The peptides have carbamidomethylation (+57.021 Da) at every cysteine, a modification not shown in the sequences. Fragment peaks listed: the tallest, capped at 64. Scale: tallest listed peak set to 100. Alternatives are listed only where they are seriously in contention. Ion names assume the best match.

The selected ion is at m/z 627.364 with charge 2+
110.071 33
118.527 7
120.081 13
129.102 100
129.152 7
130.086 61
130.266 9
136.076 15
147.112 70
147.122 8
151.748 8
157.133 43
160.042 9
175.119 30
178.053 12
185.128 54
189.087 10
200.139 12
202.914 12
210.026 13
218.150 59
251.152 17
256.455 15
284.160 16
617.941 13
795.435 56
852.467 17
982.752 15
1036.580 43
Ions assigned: [(129.102, "y1-H2O"), (130.086, "y1-NH3"), (147.112, "y1"), (157.133, "a2"), (185.128, "b2"), (200.139, "y2-H2O"), (218.150, "y2"), (795.435, "b7"), (1036.580, "b9")]
Possible peptides:
1) IAELRPDLQAK [strong]
Modifications: none; Chemical formula: C55H96N16O17; Calculated monoisotopic mass: 1252.7139 Da; Bonds covered: 4 of 10; Source protein: histidine kinase (Synpcc7942_2282, Q31KV7); Neutral mass: 1252.713 Da

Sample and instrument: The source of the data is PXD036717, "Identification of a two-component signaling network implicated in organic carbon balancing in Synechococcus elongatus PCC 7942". Biological source: Synechococcus elongatus PCC 7942 = FACHB-805. Recorded for this sample: strain: PCC 7942; material: cells; genotype: sucrose export strain (CscB-SPS); extract: streptavidin-enriched biotinylated proteins; comparison: NblS-APEX2 bait versus parent strain without fusion. Digestion was done with trypsin. Instrument = Q Exactive. The software merged each recognised isotope cluster into one peak at charge 1.